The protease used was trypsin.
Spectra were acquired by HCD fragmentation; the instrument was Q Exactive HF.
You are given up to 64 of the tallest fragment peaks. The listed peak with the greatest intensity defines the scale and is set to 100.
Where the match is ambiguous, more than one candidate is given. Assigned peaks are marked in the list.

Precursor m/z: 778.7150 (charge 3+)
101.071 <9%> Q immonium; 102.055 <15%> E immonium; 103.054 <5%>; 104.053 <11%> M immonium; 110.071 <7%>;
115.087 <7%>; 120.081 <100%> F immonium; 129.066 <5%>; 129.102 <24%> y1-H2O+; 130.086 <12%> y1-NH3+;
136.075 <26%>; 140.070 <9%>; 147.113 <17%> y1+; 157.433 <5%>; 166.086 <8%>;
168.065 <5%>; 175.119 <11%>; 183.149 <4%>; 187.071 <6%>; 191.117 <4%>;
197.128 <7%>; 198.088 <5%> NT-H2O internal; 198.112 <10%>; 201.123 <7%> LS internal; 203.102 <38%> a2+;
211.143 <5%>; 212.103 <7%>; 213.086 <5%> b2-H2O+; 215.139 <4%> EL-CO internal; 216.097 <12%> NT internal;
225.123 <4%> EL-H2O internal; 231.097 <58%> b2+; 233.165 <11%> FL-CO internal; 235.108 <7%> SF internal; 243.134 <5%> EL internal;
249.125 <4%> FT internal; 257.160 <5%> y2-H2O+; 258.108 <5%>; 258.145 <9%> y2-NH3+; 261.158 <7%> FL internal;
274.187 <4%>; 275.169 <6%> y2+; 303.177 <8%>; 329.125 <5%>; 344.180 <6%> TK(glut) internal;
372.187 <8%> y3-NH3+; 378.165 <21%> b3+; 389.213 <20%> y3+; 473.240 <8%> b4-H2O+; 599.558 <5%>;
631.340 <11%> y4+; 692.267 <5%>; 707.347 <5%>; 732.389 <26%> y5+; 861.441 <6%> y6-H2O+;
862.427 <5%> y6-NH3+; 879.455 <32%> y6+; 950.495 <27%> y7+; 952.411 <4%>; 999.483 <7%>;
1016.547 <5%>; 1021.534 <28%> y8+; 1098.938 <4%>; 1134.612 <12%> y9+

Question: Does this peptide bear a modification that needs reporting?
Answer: Yes. Mods: glutarylation on K16.

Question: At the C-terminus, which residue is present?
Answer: Lysine (K).

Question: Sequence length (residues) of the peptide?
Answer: Number of residues: 19.

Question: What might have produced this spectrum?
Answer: TEFLSFMNTELAAFTK(glut)NQK
Certainty: fairly confident, 90%

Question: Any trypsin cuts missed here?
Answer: None were missed.